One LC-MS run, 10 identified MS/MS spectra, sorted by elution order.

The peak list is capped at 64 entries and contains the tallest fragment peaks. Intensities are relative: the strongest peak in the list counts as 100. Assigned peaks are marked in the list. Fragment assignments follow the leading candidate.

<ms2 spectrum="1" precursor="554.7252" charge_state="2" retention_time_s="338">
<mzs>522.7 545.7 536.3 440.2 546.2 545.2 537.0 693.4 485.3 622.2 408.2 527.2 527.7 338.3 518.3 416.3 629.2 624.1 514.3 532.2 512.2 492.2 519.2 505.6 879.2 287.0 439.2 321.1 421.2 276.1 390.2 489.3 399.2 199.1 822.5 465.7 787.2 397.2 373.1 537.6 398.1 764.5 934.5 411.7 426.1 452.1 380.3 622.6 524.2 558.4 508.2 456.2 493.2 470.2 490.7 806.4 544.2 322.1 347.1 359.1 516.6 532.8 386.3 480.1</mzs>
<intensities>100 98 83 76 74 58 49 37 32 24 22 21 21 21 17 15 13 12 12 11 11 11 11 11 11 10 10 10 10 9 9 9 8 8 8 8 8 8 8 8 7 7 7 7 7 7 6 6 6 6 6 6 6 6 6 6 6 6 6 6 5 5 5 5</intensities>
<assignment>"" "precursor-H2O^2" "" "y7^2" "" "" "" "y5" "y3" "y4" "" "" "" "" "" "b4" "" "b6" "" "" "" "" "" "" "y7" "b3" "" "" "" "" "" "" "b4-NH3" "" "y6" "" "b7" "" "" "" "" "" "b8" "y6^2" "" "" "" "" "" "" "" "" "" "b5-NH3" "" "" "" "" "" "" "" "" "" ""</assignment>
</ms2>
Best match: NDGEAHYM(ox)R (very high)
Formula: C44H65N15O17S; Bond coverage: 7 of 8; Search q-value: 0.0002

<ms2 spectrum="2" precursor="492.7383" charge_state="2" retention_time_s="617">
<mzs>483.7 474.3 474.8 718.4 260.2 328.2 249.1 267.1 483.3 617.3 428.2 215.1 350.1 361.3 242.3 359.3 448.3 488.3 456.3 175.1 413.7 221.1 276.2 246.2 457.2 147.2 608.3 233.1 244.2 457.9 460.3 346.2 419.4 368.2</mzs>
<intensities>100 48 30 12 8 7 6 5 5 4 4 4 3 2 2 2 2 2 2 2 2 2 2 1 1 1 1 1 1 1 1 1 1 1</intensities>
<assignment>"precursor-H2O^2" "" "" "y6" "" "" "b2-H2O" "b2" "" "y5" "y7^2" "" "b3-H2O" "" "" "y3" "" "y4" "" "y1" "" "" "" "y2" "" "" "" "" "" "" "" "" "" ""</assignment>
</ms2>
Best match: EHTEELAR (very high)
Formula: C40H65N13O16; Bond coverage: 7 of 7; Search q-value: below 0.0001

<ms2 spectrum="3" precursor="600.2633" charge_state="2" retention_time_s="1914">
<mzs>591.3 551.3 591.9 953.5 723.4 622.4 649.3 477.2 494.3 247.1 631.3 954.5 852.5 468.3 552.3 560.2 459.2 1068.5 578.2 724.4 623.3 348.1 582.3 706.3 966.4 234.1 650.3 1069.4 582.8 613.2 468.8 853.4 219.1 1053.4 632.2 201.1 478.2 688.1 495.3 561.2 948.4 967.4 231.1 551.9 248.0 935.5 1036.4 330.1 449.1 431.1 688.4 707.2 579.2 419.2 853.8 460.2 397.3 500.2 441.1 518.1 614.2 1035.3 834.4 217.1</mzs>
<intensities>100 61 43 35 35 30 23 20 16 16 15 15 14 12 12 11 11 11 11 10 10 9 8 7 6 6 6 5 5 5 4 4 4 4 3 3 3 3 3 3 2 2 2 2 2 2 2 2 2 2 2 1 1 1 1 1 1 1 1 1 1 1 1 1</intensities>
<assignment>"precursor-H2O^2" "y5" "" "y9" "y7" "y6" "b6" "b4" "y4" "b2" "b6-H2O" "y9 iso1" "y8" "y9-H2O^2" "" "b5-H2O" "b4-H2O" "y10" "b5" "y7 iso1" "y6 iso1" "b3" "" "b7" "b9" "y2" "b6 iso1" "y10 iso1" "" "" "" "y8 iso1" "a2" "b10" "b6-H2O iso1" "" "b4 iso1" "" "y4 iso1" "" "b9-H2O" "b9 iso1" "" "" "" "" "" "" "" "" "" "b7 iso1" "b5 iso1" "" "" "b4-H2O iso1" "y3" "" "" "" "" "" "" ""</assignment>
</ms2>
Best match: MDTETAGPYSK (very high)
Formula: C50H78N12O20S; Bond coverage: 10 of 10; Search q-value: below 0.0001

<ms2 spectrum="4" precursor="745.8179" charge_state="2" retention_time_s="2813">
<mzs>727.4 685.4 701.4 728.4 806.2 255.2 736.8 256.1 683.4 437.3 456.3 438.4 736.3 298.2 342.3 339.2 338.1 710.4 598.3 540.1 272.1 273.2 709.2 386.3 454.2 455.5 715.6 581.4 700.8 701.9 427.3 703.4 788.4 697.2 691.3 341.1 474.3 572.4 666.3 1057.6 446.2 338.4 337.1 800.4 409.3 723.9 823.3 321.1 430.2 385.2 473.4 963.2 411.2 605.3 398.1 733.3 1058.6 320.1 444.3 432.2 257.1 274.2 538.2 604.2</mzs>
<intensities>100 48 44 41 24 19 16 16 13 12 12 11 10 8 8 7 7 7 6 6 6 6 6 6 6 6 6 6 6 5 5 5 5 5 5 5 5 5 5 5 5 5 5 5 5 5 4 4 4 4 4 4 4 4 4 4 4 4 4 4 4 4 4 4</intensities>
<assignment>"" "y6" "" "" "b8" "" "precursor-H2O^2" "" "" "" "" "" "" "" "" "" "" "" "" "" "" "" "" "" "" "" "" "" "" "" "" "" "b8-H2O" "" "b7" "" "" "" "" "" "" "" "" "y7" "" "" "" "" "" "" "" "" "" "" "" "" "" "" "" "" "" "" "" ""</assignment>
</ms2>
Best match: TC(cam)GDGSLDPPGC(cam)VR (high)
Formula: C58H95N19O23S2; Bond coverage: 2 of 13; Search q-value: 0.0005

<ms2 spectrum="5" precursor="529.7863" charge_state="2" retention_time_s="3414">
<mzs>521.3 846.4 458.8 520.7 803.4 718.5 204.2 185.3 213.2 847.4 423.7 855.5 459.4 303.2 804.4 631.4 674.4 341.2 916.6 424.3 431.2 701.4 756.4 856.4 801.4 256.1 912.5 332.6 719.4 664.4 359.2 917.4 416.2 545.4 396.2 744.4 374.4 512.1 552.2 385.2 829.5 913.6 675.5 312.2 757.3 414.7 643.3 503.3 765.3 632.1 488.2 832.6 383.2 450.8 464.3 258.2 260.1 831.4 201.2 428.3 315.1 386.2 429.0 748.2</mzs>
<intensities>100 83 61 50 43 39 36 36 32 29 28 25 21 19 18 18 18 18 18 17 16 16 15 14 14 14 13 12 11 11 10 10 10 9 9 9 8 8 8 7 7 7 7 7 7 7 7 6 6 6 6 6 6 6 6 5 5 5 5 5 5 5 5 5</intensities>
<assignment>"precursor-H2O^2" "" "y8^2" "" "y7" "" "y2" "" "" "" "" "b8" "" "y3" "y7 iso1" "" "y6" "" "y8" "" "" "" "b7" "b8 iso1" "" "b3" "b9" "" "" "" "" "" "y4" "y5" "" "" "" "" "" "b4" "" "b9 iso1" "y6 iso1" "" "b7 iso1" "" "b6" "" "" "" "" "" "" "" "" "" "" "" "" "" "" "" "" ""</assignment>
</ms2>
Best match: AAIEEEIVGK (very high)
Formula: C46H79N11O17; Bond coverage: 8 of 9; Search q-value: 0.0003

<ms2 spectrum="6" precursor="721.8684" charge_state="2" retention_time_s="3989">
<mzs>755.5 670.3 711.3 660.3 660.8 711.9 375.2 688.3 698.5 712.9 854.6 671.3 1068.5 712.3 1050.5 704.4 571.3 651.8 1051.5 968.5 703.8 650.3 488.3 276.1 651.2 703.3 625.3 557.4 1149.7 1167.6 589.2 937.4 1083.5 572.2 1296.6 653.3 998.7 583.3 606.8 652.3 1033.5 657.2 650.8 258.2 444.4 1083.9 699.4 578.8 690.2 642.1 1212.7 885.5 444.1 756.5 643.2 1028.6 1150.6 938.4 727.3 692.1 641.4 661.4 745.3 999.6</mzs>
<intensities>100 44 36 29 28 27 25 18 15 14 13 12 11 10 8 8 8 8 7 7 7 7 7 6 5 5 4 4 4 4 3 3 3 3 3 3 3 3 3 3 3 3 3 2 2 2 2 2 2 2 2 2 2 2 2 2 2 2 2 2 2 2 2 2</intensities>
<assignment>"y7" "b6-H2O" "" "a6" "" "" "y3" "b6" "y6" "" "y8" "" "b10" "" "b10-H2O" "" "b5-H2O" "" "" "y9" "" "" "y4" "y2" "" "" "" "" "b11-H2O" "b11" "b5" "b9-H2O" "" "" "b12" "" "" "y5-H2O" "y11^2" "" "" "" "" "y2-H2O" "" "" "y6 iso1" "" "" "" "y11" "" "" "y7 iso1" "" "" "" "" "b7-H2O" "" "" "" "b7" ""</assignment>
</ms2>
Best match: ETEDNVGPLIVEK (very high)
Formula: C62H103N15O24; Bond coverage: 9 of 12; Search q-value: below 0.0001

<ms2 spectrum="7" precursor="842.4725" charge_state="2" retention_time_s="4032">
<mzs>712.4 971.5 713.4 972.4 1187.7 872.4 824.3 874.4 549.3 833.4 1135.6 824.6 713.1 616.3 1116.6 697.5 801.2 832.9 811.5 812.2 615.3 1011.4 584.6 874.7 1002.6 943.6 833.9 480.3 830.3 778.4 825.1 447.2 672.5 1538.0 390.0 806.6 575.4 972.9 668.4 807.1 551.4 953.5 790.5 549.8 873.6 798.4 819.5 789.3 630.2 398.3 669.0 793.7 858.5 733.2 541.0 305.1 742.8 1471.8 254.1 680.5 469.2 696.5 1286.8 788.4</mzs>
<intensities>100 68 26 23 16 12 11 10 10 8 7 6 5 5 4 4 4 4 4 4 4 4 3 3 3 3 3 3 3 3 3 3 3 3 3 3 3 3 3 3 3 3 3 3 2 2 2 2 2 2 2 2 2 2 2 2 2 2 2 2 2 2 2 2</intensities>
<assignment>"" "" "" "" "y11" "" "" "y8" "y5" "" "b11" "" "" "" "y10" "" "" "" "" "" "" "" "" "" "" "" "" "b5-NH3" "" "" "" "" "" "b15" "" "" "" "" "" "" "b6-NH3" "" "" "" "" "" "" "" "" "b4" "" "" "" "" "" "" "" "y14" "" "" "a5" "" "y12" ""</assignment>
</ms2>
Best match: LVANVANKPIDASLMK (high)
Formula: C74H130N20O22S; Bond coverage: 7 of 15; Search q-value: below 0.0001

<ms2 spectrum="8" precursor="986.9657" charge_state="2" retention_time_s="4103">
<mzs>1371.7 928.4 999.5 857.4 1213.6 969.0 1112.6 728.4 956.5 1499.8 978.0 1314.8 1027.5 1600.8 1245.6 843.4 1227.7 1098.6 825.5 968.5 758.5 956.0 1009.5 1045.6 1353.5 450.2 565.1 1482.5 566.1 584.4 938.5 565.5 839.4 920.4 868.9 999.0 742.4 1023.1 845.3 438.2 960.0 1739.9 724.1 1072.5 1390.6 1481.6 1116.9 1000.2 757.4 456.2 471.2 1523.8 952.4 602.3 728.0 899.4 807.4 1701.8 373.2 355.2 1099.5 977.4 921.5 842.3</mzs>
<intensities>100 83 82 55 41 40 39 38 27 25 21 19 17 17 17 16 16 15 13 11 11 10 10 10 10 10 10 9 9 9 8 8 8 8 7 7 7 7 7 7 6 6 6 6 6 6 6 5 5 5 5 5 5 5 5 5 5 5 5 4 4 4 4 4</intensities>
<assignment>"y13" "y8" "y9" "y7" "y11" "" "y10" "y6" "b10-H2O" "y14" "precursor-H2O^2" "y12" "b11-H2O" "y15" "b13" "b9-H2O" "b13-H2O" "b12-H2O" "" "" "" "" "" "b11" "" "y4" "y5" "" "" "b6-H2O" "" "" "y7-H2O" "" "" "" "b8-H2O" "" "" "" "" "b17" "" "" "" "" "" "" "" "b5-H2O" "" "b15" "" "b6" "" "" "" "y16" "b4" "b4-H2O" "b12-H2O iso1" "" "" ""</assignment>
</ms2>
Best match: LSATTQGTTLAAEYDTDSK (very high)
Formula: C82H133N21O35; Bond coverage: 14 of 18; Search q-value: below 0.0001

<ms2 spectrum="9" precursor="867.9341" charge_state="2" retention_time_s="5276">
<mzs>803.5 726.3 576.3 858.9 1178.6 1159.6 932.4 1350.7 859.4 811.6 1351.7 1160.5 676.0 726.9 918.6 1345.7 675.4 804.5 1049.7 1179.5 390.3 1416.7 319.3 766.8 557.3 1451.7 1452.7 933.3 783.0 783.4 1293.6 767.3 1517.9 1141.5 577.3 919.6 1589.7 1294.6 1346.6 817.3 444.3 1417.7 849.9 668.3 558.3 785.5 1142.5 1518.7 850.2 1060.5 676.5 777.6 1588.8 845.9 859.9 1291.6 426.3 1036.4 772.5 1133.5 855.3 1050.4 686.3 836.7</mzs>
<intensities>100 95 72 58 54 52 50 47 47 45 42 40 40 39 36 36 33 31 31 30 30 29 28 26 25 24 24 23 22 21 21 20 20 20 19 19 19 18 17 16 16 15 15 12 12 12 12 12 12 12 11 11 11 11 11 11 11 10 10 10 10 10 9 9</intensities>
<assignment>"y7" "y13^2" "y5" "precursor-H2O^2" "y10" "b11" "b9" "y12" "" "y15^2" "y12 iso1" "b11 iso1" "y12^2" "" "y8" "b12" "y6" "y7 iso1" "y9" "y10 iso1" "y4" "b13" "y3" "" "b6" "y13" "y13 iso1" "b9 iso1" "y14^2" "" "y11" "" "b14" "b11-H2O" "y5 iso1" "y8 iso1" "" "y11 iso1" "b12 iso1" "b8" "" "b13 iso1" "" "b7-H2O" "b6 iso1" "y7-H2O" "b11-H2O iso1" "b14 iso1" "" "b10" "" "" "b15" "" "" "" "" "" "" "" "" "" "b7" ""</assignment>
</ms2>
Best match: LGITGDEMDKVWATAK (very high)
Formula: C76H123N19O25S; Bond coverage: 15 of 15; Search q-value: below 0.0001

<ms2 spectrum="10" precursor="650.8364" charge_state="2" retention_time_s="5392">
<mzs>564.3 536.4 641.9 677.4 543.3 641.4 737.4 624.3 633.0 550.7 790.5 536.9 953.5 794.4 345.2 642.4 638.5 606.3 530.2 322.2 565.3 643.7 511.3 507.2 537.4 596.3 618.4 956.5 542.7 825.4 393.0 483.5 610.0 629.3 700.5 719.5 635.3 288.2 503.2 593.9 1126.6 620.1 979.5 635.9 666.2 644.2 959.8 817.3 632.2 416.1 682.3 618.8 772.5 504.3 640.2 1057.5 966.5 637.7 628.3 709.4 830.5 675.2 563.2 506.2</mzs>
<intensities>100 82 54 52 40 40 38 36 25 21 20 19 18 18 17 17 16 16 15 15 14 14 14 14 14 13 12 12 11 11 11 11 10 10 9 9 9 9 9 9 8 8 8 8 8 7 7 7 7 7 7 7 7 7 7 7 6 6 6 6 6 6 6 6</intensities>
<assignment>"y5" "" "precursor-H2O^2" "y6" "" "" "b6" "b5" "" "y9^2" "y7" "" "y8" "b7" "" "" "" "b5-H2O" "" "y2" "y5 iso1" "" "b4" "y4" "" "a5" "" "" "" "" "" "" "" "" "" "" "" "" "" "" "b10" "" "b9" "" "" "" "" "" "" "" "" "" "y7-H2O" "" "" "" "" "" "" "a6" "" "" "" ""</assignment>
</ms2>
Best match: LSM(ox)YLLGNAFR (very high)
Formula: C59H93N15O16S; Bond coverage: 8 of 10; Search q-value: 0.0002

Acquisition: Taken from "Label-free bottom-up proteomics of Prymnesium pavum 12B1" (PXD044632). The sample under study is from Prymnesium parvum. Sample conditions: strain: 12B1; material: lyophilized cell pellet; extract: tryptic peptides (urea/SDS lysate). Enzymatic digestion was performed using trypsin. Data were collected with CID fragmentation on Orbitrap Fusion. Fragment tolerance: 0.5 m/z.